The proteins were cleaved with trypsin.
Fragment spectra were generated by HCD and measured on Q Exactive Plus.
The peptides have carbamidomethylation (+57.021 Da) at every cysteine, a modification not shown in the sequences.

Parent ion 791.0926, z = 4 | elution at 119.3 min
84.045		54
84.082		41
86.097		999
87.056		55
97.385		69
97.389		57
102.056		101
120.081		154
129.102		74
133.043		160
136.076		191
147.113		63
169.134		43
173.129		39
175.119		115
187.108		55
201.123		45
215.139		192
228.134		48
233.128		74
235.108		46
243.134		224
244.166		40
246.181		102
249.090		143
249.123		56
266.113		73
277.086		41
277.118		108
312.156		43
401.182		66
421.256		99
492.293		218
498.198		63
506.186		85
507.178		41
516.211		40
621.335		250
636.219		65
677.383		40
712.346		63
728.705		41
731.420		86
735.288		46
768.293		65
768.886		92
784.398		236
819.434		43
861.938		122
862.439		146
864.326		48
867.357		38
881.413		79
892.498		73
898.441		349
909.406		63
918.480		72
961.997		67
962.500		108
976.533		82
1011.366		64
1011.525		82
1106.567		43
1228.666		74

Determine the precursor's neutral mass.
It is 3160.341 Da, since (m/z − 1.00728) × 4 gives that value.

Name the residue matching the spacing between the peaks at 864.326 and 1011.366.
A difference of 147.040 is observed; it matches methionine (M) with oxidation, residue mass 147.035.

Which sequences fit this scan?
M[Oxidation]TEEEVEM[Oxidation]LVAGHEDSNGCINYEAFVR
How sure: confident, 99%

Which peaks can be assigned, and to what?
86.10 [imm(L/I)], 898.44 [y7], 621.34 [y5], 784.40 [y6], 492.29 [y4], 136.08 [imm(Y)], 133.04 [imm(C(cam))], 120.08 [imm(F)], 249.09 [b2], 175.12 [y1], 102.06 [imm(E)], 421.26 [y3], 1011.53 [y8], 881.41 [y7-NH3], 636.22 [b5], 1011.37 [b8], 87.06 [imm(N)], 84.05 [imm(E-H2O)], 864.33 [b7], 228.13 [IN internal], 735.29 [b6], 507.18 [b4], 277.09 [EM[Oxidation] internal]

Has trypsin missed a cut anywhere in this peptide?
No missed cleavages.

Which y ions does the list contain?
y1, y3, y4, y5, y6, y7 and y8.